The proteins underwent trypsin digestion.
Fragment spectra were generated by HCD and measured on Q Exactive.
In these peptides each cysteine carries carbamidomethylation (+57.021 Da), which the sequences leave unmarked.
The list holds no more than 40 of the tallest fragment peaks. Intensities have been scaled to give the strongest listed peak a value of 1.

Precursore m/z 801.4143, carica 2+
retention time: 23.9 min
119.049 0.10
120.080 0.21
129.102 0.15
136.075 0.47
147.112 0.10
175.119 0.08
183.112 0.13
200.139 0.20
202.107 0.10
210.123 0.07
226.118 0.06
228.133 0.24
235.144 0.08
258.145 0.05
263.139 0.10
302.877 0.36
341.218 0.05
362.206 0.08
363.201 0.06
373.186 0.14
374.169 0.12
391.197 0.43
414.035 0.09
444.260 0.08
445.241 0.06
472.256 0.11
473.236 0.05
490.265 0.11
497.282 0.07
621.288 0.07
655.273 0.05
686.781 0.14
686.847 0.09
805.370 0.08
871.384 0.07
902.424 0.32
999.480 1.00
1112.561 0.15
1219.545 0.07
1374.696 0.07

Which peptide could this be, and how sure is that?
#1 QVYVLPPPAEEMTK (0.99)

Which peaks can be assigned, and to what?
y1 147.112, y7 805.370, y8 902.424, y9 999.480, y10 1112.561, y12 1374.696, b2 228.133, b3 391.197, b4 490.265, y1-H2O 129.102, b2-H2O 210.123, b3-H2O 373.186, b3-NH3 374.169, b4-H2O 472.256, b4-NH3 473.236, a2 200.139, a3 363.201, int(VY-CO) 235.144, int(VY) 263.139, int(VYV) 362.206, int(PPPAEE) 621.288, int(PPAEEM) 655.273, imm. Y 136.075

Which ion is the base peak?
Ion y9 is the peak at m/z 999.480: the last 9 residues (PPPAEEMTK), charge 1+.